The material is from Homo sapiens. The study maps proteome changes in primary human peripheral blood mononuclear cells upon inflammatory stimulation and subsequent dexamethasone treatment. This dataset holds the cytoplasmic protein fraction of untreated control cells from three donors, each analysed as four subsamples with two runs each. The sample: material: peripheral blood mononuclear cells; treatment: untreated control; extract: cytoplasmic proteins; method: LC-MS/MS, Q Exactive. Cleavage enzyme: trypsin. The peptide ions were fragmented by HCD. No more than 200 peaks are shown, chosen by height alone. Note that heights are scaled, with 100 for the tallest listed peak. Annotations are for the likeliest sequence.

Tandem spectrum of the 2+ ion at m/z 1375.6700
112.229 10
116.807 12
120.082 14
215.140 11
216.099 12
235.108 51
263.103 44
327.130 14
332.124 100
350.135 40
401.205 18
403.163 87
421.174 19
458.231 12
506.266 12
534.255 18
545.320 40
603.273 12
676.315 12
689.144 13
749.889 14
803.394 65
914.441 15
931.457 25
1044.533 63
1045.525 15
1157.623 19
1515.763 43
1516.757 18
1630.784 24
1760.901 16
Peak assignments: y4 at 545.320; y6 +EE at 803.394; y7 +Q at 931.457; y8 +L at 1044.533; y9 +L at 1157.623; y12 +TQE at 1515.763; y13 +D at 1630.784; b2 +DF at 263.103; b3 +S at 350.135; b4 +A at 421.174; b5 +L at 534.255; y7-NH3 at 914.441; y12-NH3²⁺ at 749.889; b3-H2O at 332.124; b4-H2O at 403.163; a2 at 235.108; int(SQ) at 216.099; int(SALE) at 401.205; imm F at 120.082; y12 iso1 at 1516.757
Sequence: DFSALESQLQDTQELLQEENRQK selected as M+1
Conf.: fairly confident
Alternative assignments: none found
Mods: none
Chemical formula: C115H185N33O45
Cleavages seen: 11 of 22
Order taken from the database: D1-F2, E6-Q10, T12-E14, N20-K23